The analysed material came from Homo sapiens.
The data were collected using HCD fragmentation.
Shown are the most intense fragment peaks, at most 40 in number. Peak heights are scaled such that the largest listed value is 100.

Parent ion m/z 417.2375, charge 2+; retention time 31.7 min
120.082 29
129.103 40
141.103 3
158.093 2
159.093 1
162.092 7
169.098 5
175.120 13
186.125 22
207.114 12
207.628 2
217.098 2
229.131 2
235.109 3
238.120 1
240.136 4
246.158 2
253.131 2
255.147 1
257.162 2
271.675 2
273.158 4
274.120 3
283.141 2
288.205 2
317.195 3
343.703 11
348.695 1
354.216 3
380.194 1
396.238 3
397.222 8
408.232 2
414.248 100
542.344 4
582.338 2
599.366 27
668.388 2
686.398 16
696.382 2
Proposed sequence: FSGKPAAR
Match probability: 99%
Runners-up: -
Explained intensity: 82% | Cleavages seen: 7 of 7 | From protein: Non-POU domain-containing octamer-binding protein (NONO, Q15233) | Protein positions: 195-202 | Species: Homo sapiens | Precursor neutral mass: 832.460 Da | Order taken from the database: none
Marked peaks:
m/z 175.12: y1 +R
m/z 246.16: y2 +A
m/z 317.20: y3 +A
m/z 414.25: y4 +P
m/z 207.63: y4^2
m/z 542.34: y5 +K
m/z 271.68: y5^2
m/z 599.37: y6 +G
m/z 686.40: y7 +S
m/z 343.70: y7^2
m/z 235.11: b2 +FS
m/z 158.09: y1-NH3
m/z 229.13: y2-NH3
m/z 396.24: y4-H2O
m/z 397.22: y4-NH3
m/z 582.34: y6-NH3
m/z 668.39: y7-H2O
m/z 217.10: b2-H2O
m/z 274.12: b3-H2O
m/z 207.11: a2
m/z 408.23: prec-H2O^2
m/z 141.10: int PA-CO
m/z 169.10: int PA
m/z 186.13: int GK
m/z 240.14: int PAA
m/z 255.15: int SGK-H2O
m/z 273.16: int SGK
m/z 354.22: int GKPA
m/z 120.08: immonium F